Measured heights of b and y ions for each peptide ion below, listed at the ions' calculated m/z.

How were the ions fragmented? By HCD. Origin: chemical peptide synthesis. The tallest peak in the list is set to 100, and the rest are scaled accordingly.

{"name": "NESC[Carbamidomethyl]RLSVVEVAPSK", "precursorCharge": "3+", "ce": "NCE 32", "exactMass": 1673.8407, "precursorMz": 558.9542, "productMz": [147.113,234.145,244.093,251.155,324.132,331.198,365.211,380.674,402.235,424.190,473.724,501.303,523.258,587.780,592.854,630.346,647.257,672.869,716.385,729.414,760.341,780.906,828.483,847.373,915.515,946.441,1045.510,1174.552], "height": [11.33,10.37,20.48,0.50,0.69,100.00,4.82,0.80,35.96,5.13,1.85,31.76,0.60,0.94,2.79,51.17,2.79,13.02,73.29,34.72,3.17,12.39,7.38,13.21,3.62,18.90,2.84,2.34], "ann": ["y1","y2","b2","y5++","b5++","y3","y7++","b6++","y4","b7++","b8++","y5","b9++","b10++","y11++","y6","b5","y12++","y13++","y7","b6","y14++","y8","b7","y9","b8","b9","b10"]}

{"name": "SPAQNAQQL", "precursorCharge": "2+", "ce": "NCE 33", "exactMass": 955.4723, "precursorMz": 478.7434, "productMz": [132.102,185.092,256.129,260.160,384.188,498.231,569.268,697.326,772.395], "height": [100.00,28.54,19.59,20.06,46.12,64.99,77.10,34.79,14.05], "ann": ["y1","b2","b3","y2","b4","b5","b6","b7","y7"]}

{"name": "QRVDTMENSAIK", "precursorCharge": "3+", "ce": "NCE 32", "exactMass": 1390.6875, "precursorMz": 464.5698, "productMz": [147.113,209.637,250.135,260.197,285.167,300.659,331.234,384.235,396.700,418.266,499.262,531.238,532.309,600.310,632.322,661.352,731.350,792.392,860.393,893.440,974.436,1008.467,1132.505], "height": [36.60,0.52,5.17,27.88,7.83,4.62,12.57,4.14,1.07,23.12,71.68,1.32,45.68,100.00,1.45,76.32,22.12,13.34,5.80,2.13,0.68,0.91,0.86], "ann": ["y1","y4++","b4++","y2","b2","b5++","y3","b3","y7++","y4","b4","b9++","y5","b5","y11++","y6","b6","y7","b7","y8","b8","y9","b10"]}

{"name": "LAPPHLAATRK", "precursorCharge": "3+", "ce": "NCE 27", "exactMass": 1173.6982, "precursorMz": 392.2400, "productMz": [147.113,185.128,258.650,398.743,447.269,475.299,495.796,516.293,531.314,546.336,659.420,893.532], "height": [11.91,15.86,3.11,21.81,21.74,3.56,100.00,3.67,12.49,9.85,6.95,5.13], "ann": ["y1","b2","b5++","y7++","y8++","y4","y9++","b5","y10++","y5","y6","y8"]}

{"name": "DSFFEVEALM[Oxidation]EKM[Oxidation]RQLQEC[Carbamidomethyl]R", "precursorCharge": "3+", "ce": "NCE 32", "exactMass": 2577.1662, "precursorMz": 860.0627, "productMz": [175.119,203.066,335.150,350.135,464.192,495.251,497.203,568.769,626.246,632.816,697.337,705.335,725.314,770.855,827.397,833.393,862.916,927.437,976.971,989.495,1041.492,1115.027,1188.561], "height": [21.24,43.90,53.22,100.00,4.59,6.68,40.50,8.64,34.20,14.04,15.92,7.54,8.16,17.44,30.91,12.03,55.27,98.49,71.29,4.30,79.49,49.17,5.15], "ann": ["y1","b2","y2","b3","y3","y7++","b4","y8++","b5","y9++","y10++","y5","b6","y11++","y12++","y6","y13++","y14++","y15++","y7","y16++","y17++","y18++"]}

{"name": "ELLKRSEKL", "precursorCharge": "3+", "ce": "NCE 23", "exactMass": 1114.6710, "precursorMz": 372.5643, "productMz": [132.102,243.134,260.197,316.690,320.711,356.218,364.227,380.737,437.279,476.271,492.795,493.821,632.373,727.446,760.468,856.489,873.552], "height": [11.15,4.43,2.60,9.98,0.46,0.41,1.00,36.01,69.58,1.50,100.00,15.81,0.86,0.39,1.54,1.73,0.26], "ann": ["y1","b2","y2","y5++","b5++","b3","b6++","y6++","y7++","y4","b8++","y8++","y5","b6","y6","b7","y7"]}

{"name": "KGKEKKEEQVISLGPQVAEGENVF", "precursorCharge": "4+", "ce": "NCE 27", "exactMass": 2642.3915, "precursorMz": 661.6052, "productMz": [166.086,186.124,265.155,518.966,592.835,594.004,627.026,649.377,650.705,692.893,693.720,712.727,749.435,755.741,777.946,793.755,826.778,890.502,940.036,975.555,1040.076,1068.587,1133.108,1190.129], "height": [100.00,2.96,12.54,6.92,6.83,36.65,26.86,17.75,21.00,9.02,11.98,11.54,29.71,22.18,58.59,31.54,47.00,49.95,30.40,26.61,16.60,3.63,6.80,8.31], "ann": ["y1","b2","y2","b14+++","b10++","b16+++","b17+++","b11++","b18+++","b12++","b19+++","b20+++","b13++","b21+++","b14++","b22+++","b23+++","b16++","b17++","b18++","b19++","b20++","b21++","b22++"]}

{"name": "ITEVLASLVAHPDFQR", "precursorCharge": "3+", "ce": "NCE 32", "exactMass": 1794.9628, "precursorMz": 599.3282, "productMz": [175.119,215.139,303.178,344.182,400.196,435.714,443.250,450.246,485.249,541.791,556.334,565.273,585.307,620.825,662.326,677.367,726.902,791.423,799.385,841.947,870.422,969.490,1082.574,1169.606,1240.643,1353.727], "height": [9.18,34.25,1.73,13.66,11.04,7.12,11.76,25.59,11.28,10.38,2.12,6.02,25.98,48.29,100.00,53.12,20.63,28.20,49.78,14.01,54.39,34.13,11.91,18.20,10.38,4.45], "ann": ["y1","b2","y2","b3","y6++","y7++","b4","y3","y8++","y9++","b5","y4","y10++","y11++","y5","y12++","y13++","y14++","y6","y15++","y7","y8","y9","y10","y11","y12"]}

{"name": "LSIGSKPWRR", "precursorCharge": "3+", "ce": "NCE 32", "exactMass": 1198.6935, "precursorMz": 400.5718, "productMz": [175.119,201.123,371.727,435.248,443.754,458.261,500.296,543.812,614.352,869.488], "height": [46.04,11.44,3.01,8.09,60.40,7.76,61.87,100.00,7.91,3.63], "ann": ["y1","b2","y5++","b8++","y7++","b5","y8++","y9++","y4","b8"]}

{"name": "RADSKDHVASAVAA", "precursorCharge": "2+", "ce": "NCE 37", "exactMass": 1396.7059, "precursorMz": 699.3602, "productMz": [161.092,343.172,405.696,455.230,534.265,569.784,619.318,654.836,673.326], "height": [15.80,22.02,31.98,23.45,41.80,100.00,58.35,17.68,29.47], "ann": ["y2","b3","b7++","b8++","b10++","b11++","b12++","b13++","b6"]}

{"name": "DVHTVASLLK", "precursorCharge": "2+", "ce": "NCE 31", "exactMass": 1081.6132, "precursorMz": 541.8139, "productMz": [147.113,215.103,260.197,352.162,373.281,412.219,434.766,453.209,460.313,484.300,531.350,552.278,630.419,710.347,731.466,823.431,868.525,936.515], "height": [39.67,2.72,35.25,30.62,1.54,2.04,100.00,9.29,3.43,13.38,8.87,5.32,14.90,9.92,40.58,4.96,11.07,3.78], "ann": ["y1","b2","y2","b3","y3","b8++","y8++","b4","y4","y9++","y5","b5","y6","b7","y7","b8","y8","b9"]}

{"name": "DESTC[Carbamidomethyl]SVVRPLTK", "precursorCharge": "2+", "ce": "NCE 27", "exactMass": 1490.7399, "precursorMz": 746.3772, "productMz": [147.113,245.077,248.160,458.297,530.303,580.826,614.398,624.342,688.864,713.467,779.288,812.535,899.567,1034.457,1059.598,1160.646,1244.594,1247.678,1345.642], "height": [23.44,32.91,26.64,51.81,17.10,37.40,65.67,100.00,56.74,49.24,14.88,11.99,59.96,40.14,41.92,16.20,21.79,19.12,26.25], "ann": ["y1","b2","y2","y4","y9++","y10++","y5","y11++","y12++","y6","b7","y7","y8","b9","y9","y10","b11","y11","b12"]}

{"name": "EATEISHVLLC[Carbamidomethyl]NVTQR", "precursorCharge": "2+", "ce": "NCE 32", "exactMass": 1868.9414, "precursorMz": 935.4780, "productMz": [175.119,201.087,302.135,303.178,404.225,431.177,503.294,544.261,617.337,620.335,631.293,663.851,720.393,768.352,777.367,784.914,835.438,867.421,870.957,890.451,980.505,1003.535,1093.589,1102.604,1239.663,1253.620,1326.695,1367.662,1439.779,1466.731,1568.821,1669.869], "height": [14.64,3.79,10.25,3.44,9.50,15.88,4.21,5.20,6.92,20.70,2.77,15.38,7.07,17.74,28.76,5.51,12.11,20.28,4.63,40.99,13.76,100.00,4.98,64.55,42.02,2.10,74.51,3.48,13.62,2.31,5.11,2.01], "ann": ["y1","b2","b3","y2","y3","b4","y4","b5","y5","y10++","b6","y11++","y12++","b7","y6","y13++","y14++","b8","y15++","y7","b9","y8","b10","y9","y10","b11","y11","b12","y12","b13","y13","y14"]}

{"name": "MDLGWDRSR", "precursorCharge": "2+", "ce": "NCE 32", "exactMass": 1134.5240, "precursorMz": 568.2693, "productMz": [175.119,247.075,262.151,360.159,388.694,417.180,418.252,445.236,502.749,533.279,603.260,718.286,719.358,776.380,874.388,889.464,961.420], "height": [7.14,11.04,3.10,1.25,3.78,1.14,8.01,100.00,3.97,0.97,0.50,1.44,0.53,1.42,0.93,0.71,1.16], "ann": ["y1","b2","y2","b3","y6++","b4","y3","y7++","y8++","y4","b5","b6","y5","y6","b7","y7","b8"]}